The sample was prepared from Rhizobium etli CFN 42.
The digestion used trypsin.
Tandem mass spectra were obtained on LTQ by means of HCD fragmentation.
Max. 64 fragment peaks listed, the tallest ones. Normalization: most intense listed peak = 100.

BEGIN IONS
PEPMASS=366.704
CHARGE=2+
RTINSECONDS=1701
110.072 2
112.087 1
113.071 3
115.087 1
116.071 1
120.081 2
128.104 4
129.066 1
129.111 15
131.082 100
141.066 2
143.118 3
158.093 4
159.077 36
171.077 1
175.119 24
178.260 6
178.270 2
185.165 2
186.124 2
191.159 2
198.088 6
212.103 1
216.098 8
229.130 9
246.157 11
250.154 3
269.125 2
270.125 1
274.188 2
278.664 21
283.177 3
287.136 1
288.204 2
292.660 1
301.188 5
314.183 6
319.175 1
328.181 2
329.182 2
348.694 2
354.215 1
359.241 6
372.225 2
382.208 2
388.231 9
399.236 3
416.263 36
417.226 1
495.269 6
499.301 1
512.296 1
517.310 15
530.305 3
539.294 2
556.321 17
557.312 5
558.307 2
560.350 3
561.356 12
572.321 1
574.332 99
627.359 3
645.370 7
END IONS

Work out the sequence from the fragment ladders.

The precursor has m/z 366.704 and charge 2+, which gives a neutral mass of 731.393 Da.

y fragments, read from the C-terminus, starting with one water and one proton (19.018):
y1 175.119: +156.101 = R
y2 246.157: +71.038 = A
y3 359.241: +113.084 = L/I
y4 416.263: +57.022 = G
y5 517.310: +101.047 = T
y6 574.332: +57.022 = G
y7 645.370: +71.038 = A
Step from the last y ion to MH+: 87.03 = S

b ions in order from the N-terminus, measured from a proton (1.007):
b2 159.077: +158.070 = a mass that would fit A + S, or G + T
b3 216.098: +57.021 = G

The peptide comes out as SAGTGIAR, calculated mass 731.393 Da. Note that the steps do not separate L from I.

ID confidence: 99%
Fragment annotation: 175.119 is y1; 246.157 is y2; 359.241 is y3; 416.263 is y4; 517.310 is y5; 574.332 is y6; 645.370 is y7; 159.077 is b2; 216.098 is b3; 158.093 is y1-17; 229.130 is y2-17; 399.236 is y4-17; 499.301 is y5-18; 250.154 is y5-18^2+; 556.321 is y6-18; 278.664 is y6-18^2+; 627.359 is y7-18; 314.183 is y7-18^2+; 141.066 is b2-18; 198.088 is b3-18; 131.082 is a2; 129.066 is AG internal; 287.136 is AGTG internal; 329.182 is GTGI internal; 112.087 is imm. R-17